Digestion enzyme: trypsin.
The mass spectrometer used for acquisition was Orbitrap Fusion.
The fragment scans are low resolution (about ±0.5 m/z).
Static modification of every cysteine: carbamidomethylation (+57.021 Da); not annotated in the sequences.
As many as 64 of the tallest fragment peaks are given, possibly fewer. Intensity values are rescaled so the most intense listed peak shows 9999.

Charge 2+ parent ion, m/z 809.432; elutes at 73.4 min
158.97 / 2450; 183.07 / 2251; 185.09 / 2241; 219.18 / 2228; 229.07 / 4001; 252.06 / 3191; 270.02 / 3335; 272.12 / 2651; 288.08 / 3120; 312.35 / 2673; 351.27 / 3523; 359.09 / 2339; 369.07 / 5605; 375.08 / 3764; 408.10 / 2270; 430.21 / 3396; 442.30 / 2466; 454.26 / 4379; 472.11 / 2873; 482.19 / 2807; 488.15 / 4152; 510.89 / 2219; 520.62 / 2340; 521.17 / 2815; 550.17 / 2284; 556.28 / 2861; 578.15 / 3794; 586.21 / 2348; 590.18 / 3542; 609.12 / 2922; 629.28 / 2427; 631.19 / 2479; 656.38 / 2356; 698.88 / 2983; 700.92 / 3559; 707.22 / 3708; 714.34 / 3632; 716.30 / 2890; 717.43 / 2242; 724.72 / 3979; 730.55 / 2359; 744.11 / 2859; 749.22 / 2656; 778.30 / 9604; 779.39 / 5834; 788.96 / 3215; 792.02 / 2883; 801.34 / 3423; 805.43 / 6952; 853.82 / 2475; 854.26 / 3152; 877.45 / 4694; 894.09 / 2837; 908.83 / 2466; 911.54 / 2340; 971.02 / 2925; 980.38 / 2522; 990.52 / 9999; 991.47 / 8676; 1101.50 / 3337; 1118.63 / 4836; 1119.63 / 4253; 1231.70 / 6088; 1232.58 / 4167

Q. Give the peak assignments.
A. 408.10 y(3), 521.17 y(4), 578.15 y(5), 707.22 y(6), 778.30 y(7), 877.45 y(8), 990.52 y(9), 1118.63 y(10), 1231.70 y(11), 288.08 b(3), 911.54 b(9), 183.07 b(2)-H2O, 270.02 b(3)-H2O, 482.19 b(5)-H2O, 359.09 a(4), 779.39 y(7) iso1, 1119.63 y(10) iso1, 1232.58 y(11) iso1

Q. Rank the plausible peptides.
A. EASVLQLVAEGLM[Oxidation]NK - secure, 99%

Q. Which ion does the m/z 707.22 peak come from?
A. The ion at m/z 707.22 is y(6), corresponding to the last 6 residues (EGLMNK), charge 1+.

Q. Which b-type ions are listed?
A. b3 and b9.

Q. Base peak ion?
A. The ion at m/z 990.52 is y(9), corresponding to the last 9 residues (LVAEGLMNK), charge 1+.